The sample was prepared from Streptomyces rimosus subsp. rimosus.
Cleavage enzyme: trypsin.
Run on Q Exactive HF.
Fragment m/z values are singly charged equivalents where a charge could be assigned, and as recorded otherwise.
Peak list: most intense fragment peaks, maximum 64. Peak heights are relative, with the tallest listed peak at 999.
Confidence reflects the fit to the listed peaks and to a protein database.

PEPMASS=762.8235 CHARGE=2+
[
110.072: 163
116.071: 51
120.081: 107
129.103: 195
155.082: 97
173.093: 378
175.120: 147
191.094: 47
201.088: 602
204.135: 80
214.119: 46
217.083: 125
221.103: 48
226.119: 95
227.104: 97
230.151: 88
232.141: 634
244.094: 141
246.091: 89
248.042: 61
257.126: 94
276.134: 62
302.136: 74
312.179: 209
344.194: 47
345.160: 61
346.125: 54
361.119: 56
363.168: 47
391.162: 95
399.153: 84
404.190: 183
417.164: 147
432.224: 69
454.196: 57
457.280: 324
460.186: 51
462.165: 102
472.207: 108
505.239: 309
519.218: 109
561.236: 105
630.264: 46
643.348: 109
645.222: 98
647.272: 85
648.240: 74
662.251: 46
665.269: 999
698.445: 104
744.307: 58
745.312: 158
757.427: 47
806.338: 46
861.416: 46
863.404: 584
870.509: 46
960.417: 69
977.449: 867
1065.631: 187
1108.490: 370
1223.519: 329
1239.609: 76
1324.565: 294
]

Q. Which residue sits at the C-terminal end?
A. It is arginine (R).

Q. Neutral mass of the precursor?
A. 1523.632 Da, obtained as 2 × (m/z − 1.00728).

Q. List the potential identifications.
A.
1) AETDMNVVC[+57.0215]TGDGR 0.99

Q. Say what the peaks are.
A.
a2: 173.093
y1: 175.120
b2: 201.088
int NV: 214.119
int TD: 217.083
y2: 232.141
int MN: 246.091
b3: 302.136
int MNV: 345.160
int ETD: 346.125
int DMN: 361.119
b4-H2O: 399.153
y4: 404.190
b4: 417.164
int DMNV: 460.186
int TDMN: 462.165
y5: 505.239
b6-NH3: 645.222
y6-NH3: 648.240
b6: 662.251
y6: 665.269
y8: 863.404
y9-NH3: 960.417
y9: 977.449
y10: 1108.490
y11: 1223.519
y12: 1324.565

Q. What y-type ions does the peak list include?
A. y1, y2, y4, y5, y6, y8, y9, y10, y11 and y12.

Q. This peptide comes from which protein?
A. Ribonuclease PH (rph, A0ABY3Z7U2), residues 186 to 199.

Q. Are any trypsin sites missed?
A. Zero.

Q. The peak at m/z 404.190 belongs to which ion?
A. m/z 404.190, ion y4, the last 4 residues (GDGR), charge 1+.